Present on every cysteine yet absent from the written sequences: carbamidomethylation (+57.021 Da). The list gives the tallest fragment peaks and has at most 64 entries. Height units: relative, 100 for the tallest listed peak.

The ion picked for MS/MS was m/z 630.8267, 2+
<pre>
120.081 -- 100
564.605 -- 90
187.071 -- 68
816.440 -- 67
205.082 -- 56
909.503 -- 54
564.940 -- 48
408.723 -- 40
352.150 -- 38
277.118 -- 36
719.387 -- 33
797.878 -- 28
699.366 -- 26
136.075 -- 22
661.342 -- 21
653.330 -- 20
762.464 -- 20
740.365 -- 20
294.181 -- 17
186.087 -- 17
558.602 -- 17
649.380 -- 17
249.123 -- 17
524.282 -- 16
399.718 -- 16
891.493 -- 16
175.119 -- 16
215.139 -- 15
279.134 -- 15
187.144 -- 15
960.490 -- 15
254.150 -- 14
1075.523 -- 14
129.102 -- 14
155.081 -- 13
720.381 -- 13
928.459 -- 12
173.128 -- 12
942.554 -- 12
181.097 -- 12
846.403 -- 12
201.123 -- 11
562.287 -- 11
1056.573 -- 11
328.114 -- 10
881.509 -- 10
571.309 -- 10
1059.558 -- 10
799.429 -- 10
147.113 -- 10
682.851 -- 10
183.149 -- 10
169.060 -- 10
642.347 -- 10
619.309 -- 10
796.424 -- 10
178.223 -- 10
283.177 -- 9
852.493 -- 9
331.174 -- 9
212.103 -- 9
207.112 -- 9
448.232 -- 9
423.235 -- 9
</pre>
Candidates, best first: {"ITGLDAAGPLFEG": "99%"}
Modified residues: none | Monoisotopic mass: 1259.6398 Da | Intensity explained: 35% | Backbone bonds with an ion: 7 of 12 | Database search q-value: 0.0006 | Protein match: Hepatic triacylglycerol lipase (LIPC, P11150) | Residues: 190-202 | Taxon: Homo sapiens | Observed mass: 1259.639 Da | Termini: one end was not made by the enzyme | Order not shown by the fragments: I1-T2, G3-A6, E12-G13
Peaks accounted for: y2+ +EG = 205.08, y3+ +F = 352.15, y5+ +PL = 562.29, y6+ +G = 619.31, b2+ +IT = 215.14, b6+ = 571.31, b7+ +A = 642.35, b8+ +G = 699.37, b9+ +P = 796.42, b10+ +L = 909.50, b11+ +F = 1056.57, y2-H2O+ = 187.07, b3-H2O+ = 254.15, b10-H2O+ = 891.49, a2+ = 187.14, a10+ = 881.51, F immonium = 120.08

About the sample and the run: Sample source (organism): Homo sapiens. The digesting enzyme was trypsin. The measurements used Orbitrap Fusion Lumos as the mass spectrometer and HCD for fragmentation.